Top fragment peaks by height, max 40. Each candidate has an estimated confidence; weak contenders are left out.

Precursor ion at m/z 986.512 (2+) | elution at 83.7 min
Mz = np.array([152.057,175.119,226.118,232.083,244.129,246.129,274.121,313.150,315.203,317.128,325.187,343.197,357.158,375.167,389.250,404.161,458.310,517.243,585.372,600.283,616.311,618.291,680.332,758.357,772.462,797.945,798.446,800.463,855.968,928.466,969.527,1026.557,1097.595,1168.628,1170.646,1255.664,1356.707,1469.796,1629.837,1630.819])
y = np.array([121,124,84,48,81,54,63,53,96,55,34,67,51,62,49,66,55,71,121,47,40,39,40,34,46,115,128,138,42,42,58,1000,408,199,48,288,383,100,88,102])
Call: VSGVC(+57.02)LTSAAPEGSAPVTLR (confidence 0.99)
Modified residues: carbamidomethylation on C5
Monoisotopic mass: 1971.0095 Da
From protein: L-aspartate oxidase (SPO3244, Q5LNG1)
Residues: 167-186
Species: Ruegeria pomeroyi
Peak identities: y1 175.12; b3-H2O 226.12; b3 244.13; C(+57.02)L-CO internal 246.13; C(+57.02)L internal 274.12; GSAP internal 313.15; a4 315.20; GVC(+57.02) internal 317.13; b4-H2O 325.19; b4 343.20; C(+57.02)LT-H2O internal 357.16; C(+57.02)LT internal 375.17; y3 389.25; SGVC(+57.02) internal 404.16; y5 585.37; b6 616.31; y8 800.46; y10 1026.56; y11 1097.60; y12 1168.63; y13 1255.66; y14 1356.71; y15 1469.80; y16 1629.84

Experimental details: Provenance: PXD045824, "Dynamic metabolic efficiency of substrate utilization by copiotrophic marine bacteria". The study covers Alteromonas macleodii and Ruegeria pomeroyi DSS-3. Conditions of this sample: strain: DSS-3; material: cells; medium: glucose + acetate. The proteins were cleaved with trypsin. MS used: Orbitrap Fusion.